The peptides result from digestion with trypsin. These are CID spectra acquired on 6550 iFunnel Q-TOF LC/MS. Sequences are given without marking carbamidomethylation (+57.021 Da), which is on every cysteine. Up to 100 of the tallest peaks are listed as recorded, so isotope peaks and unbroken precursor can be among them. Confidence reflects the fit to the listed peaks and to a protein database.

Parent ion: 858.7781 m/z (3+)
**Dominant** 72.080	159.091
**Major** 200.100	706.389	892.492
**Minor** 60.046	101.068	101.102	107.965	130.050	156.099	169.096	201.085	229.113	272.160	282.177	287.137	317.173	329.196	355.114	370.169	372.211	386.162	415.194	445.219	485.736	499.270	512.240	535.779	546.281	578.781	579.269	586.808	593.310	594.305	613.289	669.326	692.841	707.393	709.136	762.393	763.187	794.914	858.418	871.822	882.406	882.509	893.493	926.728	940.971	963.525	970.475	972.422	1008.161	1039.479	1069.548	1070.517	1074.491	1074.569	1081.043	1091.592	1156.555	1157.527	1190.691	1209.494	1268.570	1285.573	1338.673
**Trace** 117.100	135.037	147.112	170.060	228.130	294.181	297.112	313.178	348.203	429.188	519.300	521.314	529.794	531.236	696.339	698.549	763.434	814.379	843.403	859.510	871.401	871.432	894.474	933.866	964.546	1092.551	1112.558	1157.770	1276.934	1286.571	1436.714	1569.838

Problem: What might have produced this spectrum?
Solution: DIWPTTEEIAEVVQASVLPAMFK - firm

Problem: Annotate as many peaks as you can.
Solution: 72.080 is imm. V, 147.112 is y_1, 159.091 is imm. W, 229.113 is b_2, 282.177 is int. LPA, 294.181 is y_2, 415.194 is b_3, 512.240 is b_4, 593.310 is y_5, 613.289 is b_5, 696.339 is b_6-H2O, 706.389 is y_6, 707.393 is y_6 iso1, 843.403 is b_7, 892.492 is y_8, 893.493 is y_8 iso1, 963.525 is y_9, 972.422 is b_8, 1074.569 is y_10-NH3, 1091.592 is y_10, 1156.555 is b_10, 1285.573 is b_11, 1286.571 is b_11 iso1

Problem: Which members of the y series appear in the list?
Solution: y1, y2, y5, y6, y8, y9 and y10.

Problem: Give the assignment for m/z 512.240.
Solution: m/z 512.240 corresponds to b_4, i.e. the first 4 residues (DIWP), charge 1+.

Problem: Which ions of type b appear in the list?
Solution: b2, b3, b4, b5, b7, b8, b10 and b11.

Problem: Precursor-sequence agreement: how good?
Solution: Against the calculated m/z of 858.7769, the error is +1.5 ppm.